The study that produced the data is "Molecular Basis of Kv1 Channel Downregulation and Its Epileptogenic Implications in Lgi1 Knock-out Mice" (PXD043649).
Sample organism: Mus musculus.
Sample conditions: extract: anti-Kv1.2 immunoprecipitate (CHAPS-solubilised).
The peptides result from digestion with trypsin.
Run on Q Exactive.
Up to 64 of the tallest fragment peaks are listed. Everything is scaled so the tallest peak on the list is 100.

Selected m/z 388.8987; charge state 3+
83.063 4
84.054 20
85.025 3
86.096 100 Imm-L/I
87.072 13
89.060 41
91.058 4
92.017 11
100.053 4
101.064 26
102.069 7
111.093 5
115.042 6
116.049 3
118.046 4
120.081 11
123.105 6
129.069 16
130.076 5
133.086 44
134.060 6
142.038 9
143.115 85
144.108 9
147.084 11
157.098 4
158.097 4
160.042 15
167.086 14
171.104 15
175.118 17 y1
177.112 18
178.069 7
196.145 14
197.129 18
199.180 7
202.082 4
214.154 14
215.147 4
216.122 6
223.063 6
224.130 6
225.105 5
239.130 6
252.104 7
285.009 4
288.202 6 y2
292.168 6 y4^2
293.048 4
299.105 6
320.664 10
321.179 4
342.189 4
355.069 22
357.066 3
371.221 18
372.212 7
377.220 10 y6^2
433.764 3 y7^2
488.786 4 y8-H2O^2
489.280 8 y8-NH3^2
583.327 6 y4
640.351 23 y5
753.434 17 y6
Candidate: GLQILGH[+57.0215]TLR
ID confidence: 0.75
Measured neutral mass: 1163.674 Da